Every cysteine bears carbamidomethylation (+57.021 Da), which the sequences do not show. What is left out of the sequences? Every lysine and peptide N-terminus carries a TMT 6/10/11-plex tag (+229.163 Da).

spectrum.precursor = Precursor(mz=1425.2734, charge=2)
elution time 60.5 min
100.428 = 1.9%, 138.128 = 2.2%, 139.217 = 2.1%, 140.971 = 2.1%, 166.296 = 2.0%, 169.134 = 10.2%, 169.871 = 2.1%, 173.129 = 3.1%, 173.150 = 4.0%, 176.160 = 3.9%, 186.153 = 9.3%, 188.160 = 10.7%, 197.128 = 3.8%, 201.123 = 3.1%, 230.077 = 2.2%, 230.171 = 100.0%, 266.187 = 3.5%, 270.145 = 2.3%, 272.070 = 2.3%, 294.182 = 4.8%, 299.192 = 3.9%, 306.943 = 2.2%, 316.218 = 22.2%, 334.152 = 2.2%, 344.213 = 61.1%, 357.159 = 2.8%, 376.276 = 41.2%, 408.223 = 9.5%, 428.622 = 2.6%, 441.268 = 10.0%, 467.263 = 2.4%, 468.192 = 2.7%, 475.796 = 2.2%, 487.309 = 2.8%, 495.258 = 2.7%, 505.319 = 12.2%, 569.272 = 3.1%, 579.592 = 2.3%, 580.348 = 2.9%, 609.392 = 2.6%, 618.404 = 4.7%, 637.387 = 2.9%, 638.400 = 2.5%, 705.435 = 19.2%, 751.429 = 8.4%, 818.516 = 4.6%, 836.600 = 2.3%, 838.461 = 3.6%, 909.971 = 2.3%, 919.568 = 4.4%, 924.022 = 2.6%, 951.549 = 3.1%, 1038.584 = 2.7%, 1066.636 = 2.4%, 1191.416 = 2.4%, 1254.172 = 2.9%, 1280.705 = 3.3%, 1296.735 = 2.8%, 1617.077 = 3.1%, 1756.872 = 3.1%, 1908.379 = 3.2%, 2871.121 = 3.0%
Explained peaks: 169.134 is internal-PV-28 | 173.129 is internal-SL-28 | 197.128 is internal-PV | 201.123 is internal-SL | 230.171 is cleaved tag | 294.182 is internal-PPV | 316.218 is a1 | 344.213 is b1 | 376.276 is y1 | 408.223 is internal-PPVN | 441.268 is b2 | 487.309 is y2-18 | 495.258 is internal-PPVNS | 505.319 is y2 | 609.392 is a4 | 618.404 is y3 | 637.387 is b4 | 705.435 is y4 | 751.429 is b5 | 818.516 is y5 | 838.461 is b6 | 919.568 is y6 | 951.549 is b7 | 1038.584 is b8 | 1066.636 is y7 | 1280.705 is b10 | 1296.735 is y9
Match: NPPVNSLSLECLTEFTISLEK - near certain
Modified residues: only the fixed ones
Monoisotopic mass: 2848.5298 Da
Share of listed intensity explained: 77%
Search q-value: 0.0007
Organism: Mus musculus
Stretches of unproven order: P3-V4, L9-E10, C11-L12, T13-E14

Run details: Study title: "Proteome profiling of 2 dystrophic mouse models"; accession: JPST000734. Sample: Mus musculus. Sample details: strain: C57BL/6 background; material: tibialis anterior muscle; health: mixed: healthy and Duchenne muscular dystrophy models; time: 80 weeks of age; multiplexed genotypes: wild type, mdx, mdx52 (3 mice each); fraction: IEF fraction 39. Proteolysis: trypsin. MS2 spectra: HCD, acquired on Q Exactive.